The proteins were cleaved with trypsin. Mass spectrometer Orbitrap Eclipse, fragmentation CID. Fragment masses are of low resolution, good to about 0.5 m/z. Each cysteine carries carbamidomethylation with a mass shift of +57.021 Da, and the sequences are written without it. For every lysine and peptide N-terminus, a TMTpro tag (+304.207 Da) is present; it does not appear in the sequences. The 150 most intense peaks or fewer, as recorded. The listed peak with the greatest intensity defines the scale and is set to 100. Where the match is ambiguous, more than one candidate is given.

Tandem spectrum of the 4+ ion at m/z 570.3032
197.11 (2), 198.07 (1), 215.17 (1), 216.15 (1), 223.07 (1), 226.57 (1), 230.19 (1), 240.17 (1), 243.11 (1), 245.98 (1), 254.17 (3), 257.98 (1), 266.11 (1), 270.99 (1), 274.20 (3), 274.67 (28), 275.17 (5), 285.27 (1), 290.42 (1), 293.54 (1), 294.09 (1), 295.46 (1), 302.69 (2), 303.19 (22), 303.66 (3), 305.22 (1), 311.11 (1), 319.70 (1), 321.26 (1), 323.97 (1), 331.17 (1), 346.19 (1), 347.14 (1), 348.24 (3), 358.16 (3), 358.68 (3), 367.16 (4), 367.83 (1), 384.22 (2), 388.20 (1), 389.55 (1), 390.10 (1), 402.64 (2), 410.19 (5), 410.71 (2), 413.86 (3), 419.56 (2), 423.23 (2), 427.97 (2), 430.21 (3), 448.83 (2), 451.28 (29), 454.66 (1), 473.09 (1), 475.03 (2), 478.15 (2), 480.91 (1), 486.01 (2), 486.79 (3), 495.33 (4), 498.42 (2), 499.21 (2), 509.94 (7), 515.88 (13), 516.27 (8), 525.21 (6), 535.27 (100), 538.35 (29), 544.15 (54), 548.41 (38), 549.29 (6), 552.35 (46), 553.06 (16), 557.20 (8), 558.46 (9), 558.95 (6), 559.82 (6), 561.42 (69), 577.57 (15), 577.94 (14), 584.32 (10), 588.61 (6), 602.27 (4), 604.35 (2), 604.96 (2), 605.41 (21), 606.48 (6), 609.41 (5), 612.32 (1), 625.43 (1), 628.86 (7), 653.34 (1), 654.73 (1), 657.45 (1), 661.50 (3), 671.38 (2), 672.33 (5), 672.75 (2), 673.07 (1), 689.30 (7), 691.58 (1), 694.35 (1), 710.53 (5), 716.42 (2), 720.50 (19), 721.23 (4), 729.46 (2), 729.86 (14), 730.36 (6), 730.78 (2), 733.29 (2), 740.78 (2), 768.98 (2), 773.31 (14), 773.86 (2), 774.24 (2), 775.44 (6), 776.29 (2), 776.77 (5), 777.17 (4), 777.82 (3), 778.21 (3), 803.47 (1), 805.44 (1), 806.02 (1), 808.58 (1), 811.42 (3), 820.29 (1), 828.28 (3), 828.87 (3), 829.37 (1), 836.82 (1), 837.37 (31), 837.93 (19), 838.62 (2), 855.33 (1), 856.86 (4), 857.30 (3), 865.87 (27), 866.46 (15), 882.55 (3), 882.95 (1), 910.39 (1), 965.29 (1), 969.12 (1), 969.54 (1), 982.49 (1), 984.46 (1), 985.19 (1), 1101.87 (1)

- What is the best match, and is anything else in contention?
  SRPSSPPQDSDSQGPK [99%]

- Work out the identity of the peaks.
  274.67 -> b2^2+ or y2^2+ | 303.19 -> y3^2+ | 451.28 -> y1 | 548.41 -> y2 or b2 | 605.41 -> y3 | 606.48 -> y3 isotope | 628.86 -> b9^2+ | 672.33 -> b10^2+ | 729.86 -> b11^2+ | 773.31 -> b12^2+ | 837.37 -> b13^2+ | 865.87 -> y14^2+ or b14^2+